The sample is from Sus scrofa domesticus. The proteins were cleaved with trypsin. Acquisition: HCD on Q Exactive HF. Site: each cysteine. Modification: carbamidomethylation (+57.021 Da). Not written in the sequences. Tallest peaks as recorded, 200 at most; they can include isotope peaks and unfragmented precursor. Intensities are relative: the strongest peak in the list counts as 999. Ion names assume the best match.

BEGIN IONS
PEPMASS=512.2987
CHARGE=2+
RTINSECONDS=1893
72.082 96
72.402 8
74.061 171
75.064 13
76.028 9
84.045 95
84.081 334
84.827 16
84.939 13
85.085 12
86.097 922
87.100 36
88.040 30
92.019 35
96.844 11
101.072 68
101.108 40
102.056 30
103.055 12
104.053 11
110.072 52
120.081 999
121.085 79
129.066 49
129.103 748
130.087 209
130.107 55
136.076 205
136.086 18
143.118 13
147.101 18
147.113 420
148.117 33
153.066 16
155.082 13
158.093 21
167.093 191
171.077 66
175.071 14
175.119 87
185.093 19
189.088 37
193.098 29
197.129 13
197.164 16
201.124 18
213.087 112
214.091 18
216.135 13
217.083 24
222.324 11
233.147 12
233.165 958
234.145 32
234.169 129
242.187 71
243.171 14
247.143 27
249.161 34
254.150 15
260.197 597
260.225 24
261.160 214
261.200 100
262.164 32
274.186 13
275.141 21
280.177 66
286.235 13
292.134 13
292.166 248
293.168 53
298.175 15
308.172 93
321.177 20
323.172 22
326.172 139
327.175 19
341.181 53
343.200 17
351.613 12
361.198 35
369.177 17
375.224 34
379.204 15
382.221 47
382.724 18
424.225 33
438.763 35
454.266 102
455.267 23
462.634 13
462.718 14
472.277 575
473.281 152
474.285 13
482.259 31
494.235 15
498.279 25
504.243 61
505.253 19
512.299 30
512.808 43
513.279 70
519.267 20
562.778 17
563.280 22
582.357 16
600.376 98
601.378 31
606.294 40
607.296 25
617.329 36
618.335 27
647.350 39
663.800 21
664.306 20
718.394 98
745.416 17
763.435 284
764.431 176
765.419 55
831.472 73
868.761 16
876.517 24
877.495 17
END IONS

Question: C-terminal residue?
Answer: K, lysine.

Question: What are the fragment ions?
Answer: [(147.11, "y1 +K"), (260.20, "y2 +L"), (375.22, "y3 +D"), (472.28, "y4 +P"), (600.38, "y5 +K"), (763.44, "y6 +Y"), (382.22, "y6(2+)"), (876.52, "y7 +I"), (438.76, "y7(2+)"), (261.16, "b2 +FI"), (424.23, "b3 +Y"), (129.10, "y1-18"), (130.09, "y1-17"), (242.19, "y2-18"), (243.17, "y2-17"), (454.27, "y4-18"), (582.36, "y5-18"), (233.17, "a2"), (512.30, "parent(2+)"), (185.09, "internal PD-28"), (213.09, "internal PD"), (292.17, "internal YK"), (326.17, "internal PDL"), (341.18, "internal KPD"), (504.24, "internal YKPD"), (84.08, "immonium K-17"), (86.10, "immonium L/I"), (88.04, "immonium D"), (101.11, "immonium K"), (120.08, "immonium F"), (136.08, "immonium Y"), (85.09, "immonium K-17 13C"), (87.10, "immonium L/I 13C"), (121.09, "immonium F 13C"), (130.11, "y1-18 13C"), (148.12, "y1 13C"), (214.09, "internal PD 13C"), (234.17, "a2 13C"), (261.20, "y2 13C"), (262.16, "b2 13C"), (293.17, "internal YK 13C"), (327.18, "internal PDL 13C"), (382.72, "y6(2+) 13C"), (455.27, "y4-18 13C"), (473.28, "y4 13C"), (474.29, "y4 13C2"), (601.38, "y5 13C")]

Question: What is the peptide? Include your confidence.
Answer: FIYKPDLK
Posterior probability: 0.99
Other contenders: none close

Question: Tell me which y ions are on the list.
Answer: y1, y2, y3, y4, y5, y6 and y7.

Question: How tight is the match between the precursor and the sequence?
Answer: A theoretical m/z of 512.2973 puts the error at +2.7 ppm.

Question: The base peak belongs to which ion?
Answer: m/z 120.081 is identified as immonium F, representing the immonium ion of phenylalanine.